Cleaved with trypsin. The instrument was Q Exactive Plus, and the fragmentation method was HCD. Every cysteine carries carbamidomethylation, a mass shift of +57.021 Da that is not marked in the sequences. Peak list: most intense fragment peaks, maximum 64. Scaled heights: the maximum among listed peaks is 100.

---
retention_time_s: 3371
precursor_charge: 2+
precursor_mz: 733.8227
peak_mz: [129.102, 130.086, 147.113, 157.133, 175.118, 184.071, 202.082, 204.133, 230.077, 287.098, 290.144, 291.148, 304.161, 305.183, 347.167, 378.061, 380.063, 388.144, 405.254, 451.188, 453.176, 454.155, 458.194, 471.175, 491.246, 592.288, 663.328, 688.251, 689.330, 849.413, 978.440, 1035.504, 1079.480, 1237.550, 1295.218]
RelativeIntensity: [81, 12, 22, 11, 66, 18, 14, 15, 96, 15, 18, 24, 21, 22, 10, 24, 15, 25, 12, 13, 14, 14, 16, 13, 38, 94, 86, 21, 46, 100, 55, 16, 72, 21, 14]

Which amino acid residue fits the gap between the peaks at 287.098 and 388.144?
The difference is 101.046, which corresponds to threonine (T), residue mass 101.048.

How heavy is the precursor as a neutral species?
By the relation M = (m/z − 1.00728) × 2, M is 1465.631 Da.

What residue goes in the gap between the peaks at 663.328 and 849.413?
Observed 186.085, residue mass 186.079, matched to tryptophan (W).

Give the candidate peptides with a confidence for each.
NDGTTEWATGETGK (very strong, 99%)

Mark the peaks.
y1-H2O (129.10), y1-NH3 (130.09), y1 (147.11), a2 (202.08), y2 (204.13), b2 (230.08), b3 (287.10), y3 (305.18), b4 (388.14), b5-H2O (471.18), y5 (491.25), y6 (592.29), y7 (663.33), y8 (849.41), y9 (978.44), y10 (1079.48), y12 (1237.55)

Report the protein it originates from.
Mating pair stabilization protein TraN (traN, P24082, Escherichia coli), residues 77 to 90.

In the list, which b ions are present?
b2, b3 and b4.

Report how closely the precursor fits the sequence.
Using the theoretical m/z of 733.8233, one obtains an error of -0.9 ppm.

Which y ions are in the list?
y1, y2, y3, y5, y6, y7, y8, y9, y10 and y12.